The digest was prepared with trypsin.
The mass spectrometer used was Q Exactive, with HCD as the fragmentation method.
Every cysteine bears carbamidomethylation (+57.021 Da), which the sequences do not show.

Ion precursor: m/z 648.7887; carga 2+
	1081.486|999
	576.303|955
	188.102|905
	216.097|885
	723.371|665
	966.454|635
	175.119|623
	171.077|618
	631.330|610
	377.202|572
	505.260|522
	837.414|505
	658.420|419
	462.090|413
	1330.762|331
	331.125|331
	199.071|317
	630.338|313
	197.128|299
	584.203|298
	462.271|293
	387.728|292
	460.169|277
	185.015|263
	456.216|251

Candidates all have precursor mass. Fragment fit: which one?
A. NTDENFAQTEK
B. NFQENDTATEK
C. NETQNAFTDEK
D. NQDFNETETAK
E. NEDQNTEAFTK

A
Count the b and y ions that match: 10 for A, 1 for B, 0 for C, 0 for D and 0 for E.

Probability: 99%
Annotation: 188.10 -> a2; 199.07 -> b2-NH3; 216.10 -> b2; 331.13 -> b3; 377.20 -> y3; 460.17 -> b4; 505.26 -> y4; 576.30 -> y5; 723.37 -> y6; 837.41 -> y7; 966.45 -> y8; 1081.49 -> y9